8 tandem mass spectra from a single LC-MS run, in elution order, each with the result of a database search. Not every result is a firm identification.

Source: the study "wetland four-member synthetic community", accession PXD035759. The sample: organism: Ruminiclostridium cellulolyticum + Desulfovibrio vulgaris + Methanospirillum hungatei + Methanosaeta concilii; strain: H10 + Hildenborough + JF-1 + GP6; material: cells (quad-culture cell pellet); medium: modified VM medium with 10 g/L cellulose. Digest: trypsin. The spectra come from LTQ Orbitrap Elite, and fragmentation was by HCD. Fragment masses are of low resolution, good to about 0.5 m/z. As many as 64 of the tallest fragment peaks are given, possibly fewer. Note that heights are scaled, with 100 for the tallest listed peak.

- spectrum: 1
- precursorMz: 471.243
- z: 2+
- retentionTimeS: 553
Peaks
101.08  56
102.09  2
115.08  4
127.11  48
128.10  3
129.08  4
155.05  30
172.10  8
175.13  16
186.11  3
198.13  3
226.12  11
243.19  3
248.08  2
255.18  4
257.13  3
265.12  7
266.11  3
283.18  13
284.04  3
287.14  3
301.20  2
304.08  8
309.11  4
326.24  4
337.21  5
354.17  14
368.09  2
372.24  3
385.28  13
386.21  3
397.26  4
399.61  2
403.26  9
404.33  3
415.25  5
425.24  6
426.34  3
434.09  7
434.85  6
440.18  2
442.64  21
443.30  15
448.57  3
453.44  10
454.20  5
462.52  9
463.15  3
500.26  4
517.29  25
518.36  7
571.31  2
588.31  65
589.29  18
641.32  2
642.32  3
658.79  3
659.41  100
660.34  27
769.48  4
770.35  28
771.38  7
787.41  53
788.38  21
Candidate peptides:
* GPQAANVQ[+0.9840]R	near certain, 99%
PTMs: deamidation on Q8 | Theoretical neutral mass: 940.4726 Da | Order not shown by the fragments: none
Annotation:
y6: 659.41
y5: 588.31
y7: 787.41
a2: 127.11
b2: 155.05
y7-NH3: 770.35
y6 isotope: 660.34
y4: 517.29
y8++: 442.64
y7 isotope: 788.38
y5 isotope: 589.29
y1: 175.13
b4: 354.17
y3-H2O: 385.28
b3: 283.18
precursor-H2O++: 462.52
y3: 403.26
y2: 304.08
b3-H2O: 265.12
y7-NH3 isotope: 771.38
y4 isotope: 518.36
b5: 425.24
b4-NH3: 337.21
a4: 326.24
a5: 397.26
y4-NH3: 500.26
a3: 255.18
y3 isotope: 404.33
y2-NH3: 287.14
y6-NH3: 642.32
y6-H2O: 641.32
y5-NH3: 571.31

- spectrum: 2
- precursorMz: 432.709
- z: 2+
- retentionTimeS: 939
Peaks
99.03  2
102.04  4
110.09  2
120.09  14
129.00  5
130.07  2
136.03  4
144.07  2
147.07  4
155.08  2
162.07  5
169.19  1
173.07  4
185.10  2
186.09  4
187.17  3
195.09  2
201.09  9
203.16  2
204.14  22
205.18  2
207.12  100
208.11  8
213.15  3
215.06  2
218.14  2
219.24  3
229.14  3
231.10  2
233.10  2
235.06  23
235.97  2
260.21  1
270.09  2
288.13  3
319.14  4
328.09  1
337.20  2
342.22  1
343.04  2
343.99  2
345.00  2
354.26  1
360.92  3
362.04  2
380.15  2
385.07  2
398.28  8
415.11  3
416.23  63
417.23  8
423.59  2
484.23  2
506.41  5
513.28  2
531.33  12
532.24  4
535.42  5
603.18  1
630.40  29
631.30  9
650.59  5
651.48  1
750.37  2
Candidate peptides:
* SFVDPN[+0.9840]GK	near certain, 99%
PTMs: deamidation on N6 | Theoretical neutral mass: 863.4025 Da | Order not shown by the fragments: S1-F2
Annotation:
a2: 207.12
y4: 416.23
y6: 630.40
b2: 235.06
y2: 204.14
imm(F): 120.09
y5: 531.33
y6 isotope: 631.30
y4-H2O: 398.28
y4 isotope: 417.23
y3: 319.14
y5 isotope: 532.24
y1: 147.07
y2-H2O: 186.09

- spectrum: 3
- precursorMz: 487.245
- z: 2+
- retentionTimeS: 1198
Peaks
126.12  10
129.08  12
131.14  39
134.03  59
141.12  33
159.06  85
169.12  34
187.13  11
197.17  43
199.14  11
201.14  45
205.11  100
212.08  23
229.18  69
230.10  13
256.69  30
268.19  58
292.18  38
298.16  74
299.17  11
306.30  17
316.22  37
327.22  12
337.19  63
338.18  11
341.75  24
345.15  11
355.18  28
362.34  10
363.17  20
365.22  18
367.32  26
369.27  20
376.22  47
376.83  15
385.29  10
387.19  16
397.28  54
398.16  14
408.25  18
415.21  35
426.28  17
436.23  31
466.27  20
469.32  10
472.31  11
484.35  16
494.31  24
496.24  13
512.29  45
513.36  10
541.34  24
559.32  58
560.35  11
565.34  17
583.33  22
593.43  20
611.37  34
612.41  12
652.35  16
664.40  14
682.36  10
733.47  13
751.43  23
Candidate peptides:
* VESVPVASAD	near certain, 99%
PTMs: none | Theoretical neutral mass: 972.4764 Da | Termini: one end was not made by the enzyme | Order not shown by the fragments: V1-E2
Annotation:
y2: 205.11
b3-H2O: 298.16
b2: 229.18
y1: 134.03
y6: 559.32
b4-H2O: 397.28
b5: 512.29
a2: 201.14
y3: 292.18
b3: 316.22
b4: 415.21
b6: 611.37
b5-H2O: 494.31
b8-H2O: 751.43
b6-H2O: 593.43
y4: 363.17
a4: 387.19
b4-H2O isotope: 398.16
b7-H2O: 664.40
b6 isotope: 612.41
y6 isotope: 560.35
y2-H2O: 187.13
y4-H2O: 345.15
b7: 682.36
b5 isotope: 513.36

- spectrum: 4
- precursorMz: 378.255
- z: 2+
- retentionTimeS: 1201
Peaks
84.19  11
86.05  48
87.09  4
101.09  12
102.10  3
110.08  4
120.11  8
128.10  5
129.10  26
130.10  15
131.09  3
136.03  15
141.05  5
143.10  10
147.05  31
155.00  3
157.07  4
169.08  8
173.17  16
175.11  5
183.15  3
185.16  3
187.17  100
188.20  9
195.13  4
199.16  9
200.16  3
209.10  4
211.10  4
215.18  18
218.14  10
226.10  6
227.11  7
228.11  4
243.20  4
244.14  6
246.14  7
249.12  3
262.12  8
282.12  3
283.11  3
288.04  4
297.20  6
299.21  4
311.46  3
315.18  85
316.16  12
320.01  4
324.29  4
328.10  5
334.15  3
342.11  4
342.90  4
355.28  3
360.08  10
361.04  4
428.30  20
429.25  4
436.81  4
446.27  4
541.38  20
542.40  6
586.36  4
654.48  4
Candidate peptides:
* TLILPAK	near certain, 99%
PTMs: none | Theoretical neutral mass: 754.4953 Da | Termini: one end was not made by the enzyme | Order not shown by the fragments: none
Annotation:
a2: 187.17
y3: 315.18
imm(L/I): 86.05
y1: 147.05
y1-H2O: 129.10
y4: 428.30
y5: 541.38
b2: 215.18
y2: 218.14
y3-H2O: 297.20
y5 isotope: 542.40
y6: 654.48
y4 isotope: 429.25

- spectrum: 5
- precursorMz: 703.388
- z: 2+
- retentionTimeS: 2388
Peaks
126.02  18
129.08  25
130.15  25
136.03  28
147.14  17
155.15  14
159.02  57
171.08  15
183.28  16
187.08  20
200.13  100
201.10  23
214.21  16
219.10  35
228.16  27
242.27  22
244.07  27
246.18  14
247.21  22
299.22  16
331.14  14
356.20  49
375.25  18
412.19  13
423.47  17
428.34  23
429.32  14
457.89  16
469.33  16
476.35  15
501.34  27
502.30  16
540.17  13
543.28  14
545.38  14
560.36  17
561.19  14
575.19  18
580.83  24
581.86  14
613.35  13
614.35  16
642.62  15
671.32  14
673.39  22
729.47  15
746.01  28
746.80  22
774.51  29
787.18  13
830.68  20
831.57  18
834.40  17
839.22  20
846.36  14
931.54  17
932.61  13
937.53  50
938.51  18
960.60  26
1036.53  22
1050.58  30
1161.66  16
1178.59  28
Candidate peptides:
* NIQLYTINAIDK	near certain, 99%
PTMs: none | Theoretical neutral mass: 1404.7613 Da | Termini: one end was not made by the enzyme | Order not shown by the fragments: N1-I2, I10-D11
Annotation:
a2: 200.13
y8: 937.53
b3: 356.20
y9: 1050.58
y7: 774.51
y10: 1178.59
imm(Y): 136.03
b2: 228.16
b8: 960.60
y1-H2O: 129.08
y6: 673.39
y8 isotope: 938.51
y3: 375.25
y5: 560.36
y1: 147.14
b4: 469.33
y10-NH3: 1161.66
b5-H2O: 614.35
y5-NH3: 543.28
b7: 846.36

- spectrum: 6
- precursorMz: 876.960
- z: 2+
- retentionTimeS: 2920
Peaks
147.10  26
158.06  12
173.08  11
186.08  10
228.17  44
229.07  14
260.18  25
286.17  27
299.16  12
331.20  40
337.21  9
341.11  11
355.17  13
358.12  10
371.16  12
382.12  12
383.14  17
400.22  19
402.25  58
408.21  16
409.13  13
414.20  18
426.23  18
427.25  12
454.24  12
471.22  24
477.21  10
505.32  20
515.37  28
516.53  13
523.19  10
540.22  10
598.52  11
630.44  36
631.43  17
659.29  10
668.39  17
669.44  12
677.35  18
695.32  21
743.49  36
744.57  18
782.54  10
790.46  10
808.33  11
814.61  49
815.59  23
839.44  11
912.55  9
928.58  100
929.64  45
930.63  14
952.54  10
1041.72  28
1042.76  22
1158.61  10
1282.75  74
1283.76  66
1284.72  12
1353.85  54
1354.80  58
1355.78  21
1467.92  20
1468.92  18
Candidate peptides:
* GDLNAD[-18.0106]GSINALDIAALK	toss-up, 60%
* GDLNADGS[-18.0106]INALDIAALK	long shot, 30%
Annotation (best match):
y9: 928.58
y13: 1282.75
y13 isotope: 1283.76
y4: 402.25
y14: 1353.85
y8: 814.61
y9 isotope: 929.64
y3: 331.20
y7: 743.49
y6: 630.44
y10: 1041.72
y5: 515.37
b3: 286.17
y1: 147.10
y2: 260.18
b5: 471.22
y8 isotope: 815.59
y10 isotope: 1042.76
b8-NH3: 695.32
y15: 1467.92
b4: 400.22
y14++: 677.35
y7 isotope: 744.57
y15 isotope: 1468.92
y6 isotope: 631.43
b4-NH3: 383.14
y5 isotope: 516.53
b5-NH3: 454.24
b4-H2O: 382.12
b9-NH3: 808.33
b2: 173.08
a6: 540.22

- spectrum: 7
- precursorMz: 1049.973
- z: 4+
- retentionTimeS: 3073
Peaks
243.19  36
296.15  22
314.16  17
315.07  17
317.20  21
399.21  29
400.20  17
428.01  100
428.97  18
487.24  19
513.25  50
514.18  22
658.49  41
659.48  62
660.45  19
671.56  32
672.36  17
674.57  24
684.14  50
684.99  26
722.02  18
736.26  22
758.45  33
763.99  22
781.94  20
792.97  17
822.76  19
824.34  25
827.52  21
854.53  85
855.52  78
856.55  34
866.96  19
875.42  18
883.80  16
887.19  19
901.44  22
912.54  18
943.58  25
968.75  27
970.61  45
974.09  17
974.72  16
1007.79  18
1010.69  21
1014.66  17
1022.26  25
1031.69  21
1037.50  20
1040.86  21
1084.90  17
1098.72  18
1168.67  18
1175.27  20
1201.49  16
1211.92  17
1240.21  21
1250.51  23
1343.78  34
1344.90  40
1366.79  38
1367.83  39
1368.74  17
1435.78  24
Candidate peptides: unassigned

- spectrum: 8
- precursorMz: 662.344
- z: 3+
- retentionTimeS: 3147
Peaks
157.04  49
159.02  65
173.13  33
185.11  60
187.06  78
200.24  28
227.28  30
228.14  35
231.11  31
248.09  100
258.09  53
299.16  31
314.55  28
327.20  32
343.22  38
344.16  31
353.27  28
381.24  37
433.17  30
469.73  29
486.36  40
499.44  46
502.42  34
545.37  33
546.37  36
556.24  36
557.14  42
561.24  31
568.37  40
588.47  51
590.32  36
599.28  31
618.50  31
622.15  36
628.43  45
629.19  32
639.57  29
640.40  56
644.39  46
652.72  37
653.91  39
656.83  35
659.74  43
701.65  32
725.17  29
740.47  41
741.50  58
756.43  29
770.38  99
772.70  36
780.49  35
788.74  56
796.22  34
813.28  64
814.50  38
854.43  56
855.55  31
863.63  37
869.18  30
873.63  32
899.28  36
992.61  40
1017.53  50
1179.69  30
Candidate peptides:
* LANEAGEQIALSVASVALND	very likely, 90%
PTMs: none | Theoretical neutral mass: 1984.0113 Da | Termini: one end was not made by the enzyme | Order not shown by the fragments: L1-A2, E4-G6, E7-S12, V13-A14, S15-L18, N19-D20
Annotation:
y2: 248.09
b17++ or b8: 813.28
b2: 185.11
a2: 157.04
b10++ or b5: 499.44
b6: 556.24
b12++: 599.28
y6: 618.50
b3: 299.16